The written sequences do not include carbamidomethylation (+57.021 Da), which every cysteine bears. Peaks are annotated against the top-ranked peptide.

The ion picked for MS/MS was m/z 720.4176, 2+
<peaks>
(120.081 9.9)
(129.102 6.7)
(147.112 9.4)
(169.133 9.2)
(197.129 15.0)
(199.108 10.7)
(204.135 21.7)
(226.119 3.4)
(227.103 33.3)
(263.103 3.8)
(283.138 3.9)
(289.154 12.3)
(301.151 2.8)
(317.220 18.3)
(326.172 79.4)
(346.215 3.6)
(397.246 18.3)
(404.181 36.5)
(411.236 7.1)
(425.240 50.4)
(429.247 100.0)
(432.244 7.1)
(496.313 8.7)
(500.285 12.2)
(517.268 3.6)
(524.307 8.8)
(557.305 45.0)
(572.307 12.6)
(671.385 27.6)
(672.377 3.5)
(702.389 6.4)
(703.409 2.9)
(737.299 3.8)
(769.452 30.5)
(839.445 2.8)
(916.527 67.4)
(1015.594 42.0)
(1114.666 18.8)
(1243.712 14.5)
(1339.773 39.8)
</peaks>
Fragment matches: 147.112 is y1, 204.135 is y2, 429.247 is y5, 500.285 is y6, 557.305 is y7, 769.452 is y9, 916.527 is y10, 1015.594 is y11, 1114.666 is y12, 1243.712 is y13, 197.129 is b2, 326.172 is b3, 425.240 is b4, 524.307 is b5, 671.385 is b6, 129.102 is y1-H2O, 169.133 is a2, 397.246 is a4, 496.313 is a5, 199.108 is PE-CO internal, 226.119 is GAP internal, 227.103 is PE internal, 283.138 is GAPG internal, 346.215 is VVF internal, 572.307 is PEVVF internal, 120.081 is Imm-F
Proposed peptides:
* VPEVVFVLGAPGAGK (near certain, 99%)
Modifications: none; Chemical formula: C68H110N16O18; Protein: UMP-CMP kinase (LOC113505327, A0A7E5WT56); Position in protein: 17-31; Organism: Trichoplusia ni; Observed mass: 1438.821 Da; Cleavage: one end was not made by the enzyme

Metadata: The study covers Spodoptera frugiperda and Trichoplusia ni. Sample conditions: strain: High Five; material: cells; extract: tryptic peptides, high pH reversed-phase prefractionated; method: MaxQuant Andromeda peak list, HCD FTMS. The sample was digested using trypsin. These are deconvoluted peaks, so an ion of higher charge, the precursor included, can appear at its 1+ m/z.